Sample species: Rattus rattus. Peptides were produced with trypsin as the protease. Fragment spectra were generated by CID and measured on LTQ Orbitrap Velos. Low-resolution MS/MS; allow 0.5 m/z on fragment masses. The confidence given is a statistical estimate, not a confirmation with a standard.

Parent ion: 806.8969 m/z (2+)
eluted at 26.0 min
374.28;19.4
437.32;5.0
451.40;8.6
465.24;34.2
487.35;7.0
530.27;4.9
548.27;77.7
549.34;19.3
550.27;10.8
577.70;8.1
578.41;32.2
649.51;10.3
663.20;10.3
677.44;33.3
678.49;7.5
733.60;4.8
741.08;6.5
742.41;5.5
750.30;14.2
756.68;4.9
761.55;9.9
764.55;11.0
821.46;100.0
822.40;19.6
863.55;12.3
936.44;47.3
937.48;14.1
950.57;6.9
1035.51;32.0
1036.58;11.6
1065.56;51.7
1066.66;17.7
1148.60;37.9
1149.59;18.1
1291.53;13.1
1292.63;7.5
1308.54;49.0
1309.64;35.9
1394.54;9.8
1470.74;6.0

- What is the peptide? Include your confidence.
  1. (+304.21)-C(+57.02)LVDASDTSQGR 0.99

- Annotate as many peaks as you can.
  m/z 437.32: a1
m/z 465.24: b1
m/z 530.27: y5-18
m/z 548.27: y5
m/z 549.34: y5+i
m/z 578.41: b2
m/z 649.51: a3
m/z 663.20: y6
m/z 677.44: b3
m/z 678.49: b3+i
m/z 750.30: y7
m/z 764.55: a4
m/z 821.46: y8
m/z 822.40: y8+i
m/z 863.55: b5
m/z 936.44: y9
m/z 937.48: y9+i
m/z 950.57: b6
m/z 1035.51: y10
m/z 1036.58: y10+i
m/z 1065.56: b7
m/z 1066.66: b7+i
m/z 1148.60: y11
m/z 1149.59: y11+i

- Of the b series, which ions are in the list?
  b1, b2, b3, b5, b6 and b7.